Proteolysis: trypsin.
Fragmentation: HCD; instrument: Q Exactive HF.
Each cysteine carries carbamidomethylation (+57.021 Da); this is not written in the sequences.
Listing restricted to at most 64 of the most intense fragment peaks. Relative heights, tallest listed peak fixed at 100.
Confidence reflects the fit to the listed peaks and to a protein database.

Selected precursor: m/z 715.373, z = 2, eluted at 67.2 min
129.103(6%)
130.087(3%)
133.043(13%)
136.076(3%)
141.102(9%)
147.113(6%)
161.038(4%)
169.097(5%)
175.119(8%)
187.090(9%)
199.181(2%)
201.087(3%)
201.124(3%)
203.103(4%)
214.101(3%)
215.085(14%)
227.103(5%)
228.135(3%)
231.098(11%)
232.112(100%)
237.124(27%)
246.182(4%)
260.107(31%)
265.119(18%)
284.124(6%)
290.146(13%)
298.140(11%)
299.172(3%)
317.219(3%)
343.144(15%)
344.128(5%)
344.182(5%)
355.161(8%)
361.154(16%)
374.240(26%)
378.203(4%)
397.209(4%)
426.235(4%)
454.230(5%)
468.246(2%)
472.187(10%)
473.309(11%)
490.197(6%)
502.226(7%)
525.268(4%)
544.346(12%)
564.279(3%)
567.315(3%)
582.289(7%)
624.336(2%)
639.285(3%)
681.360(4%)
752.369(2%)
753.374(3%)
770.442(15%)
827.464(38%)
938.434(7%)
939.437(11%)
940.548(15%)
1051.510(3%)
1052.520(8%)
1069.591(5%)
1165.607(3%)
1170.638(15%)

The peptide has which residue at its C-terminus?
Lysine, K.

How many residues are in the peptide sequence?
14 amino acid residues.

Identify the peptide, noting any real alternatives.
CVTELGPEAVGAVK
How sure: high

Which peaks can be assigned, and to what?
129.103 [y1-H2O]; 130.087 [y1-NH3]; 133.043 [a1]; 147.113 [y1]; 201.087 [internal-EA]; 201.124 [internal-VT]; 203.103 [internal-TE-CO]; 227.103 [internal-PE]; 228.135 [internal-AVG]; 231.098 [internal-TE]; 232.112 [a2]; 246.182 [y2]; 260.107 [b2]; 284.124 [internal-GPE]; 298.140 [internal-PEA]; 299.172 [internal-AVGA]; 317.219 [y3]; 343.144 [b3-H2O]; 344.182 [internal-TEL]; 355.161 [internal-GPEA]; 361.154 [b3]; 374.240 [y4]; 397.209 [internal-ELGP]; 454.230 [internal-PEAVG]; 472.187 [b4-H2O]; 473.309 [y5]; 490.197 [b4]; 525.268 [internal-PEAVGA]; 544.346 [y6]; 770.442 [y8]; 827.464 [y9]; 940.548 [y10]; 1069.591 [y11]; 1170.638 [y12]

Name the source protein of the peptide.
Secretoglobin family 3A member 1 (Scgb3a1, Q920D7), residues 81 to 94.

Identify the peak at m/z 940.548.
The peak at m/z 940.548 is y10: the last 10 residues (LGPEAVGAVK), charge 1+.

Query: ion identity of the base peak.
At m/z 232.112: a2, corresponding to the first 2 residues (CV), charge 1+, minus CO.

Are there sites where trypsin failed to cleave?
None present.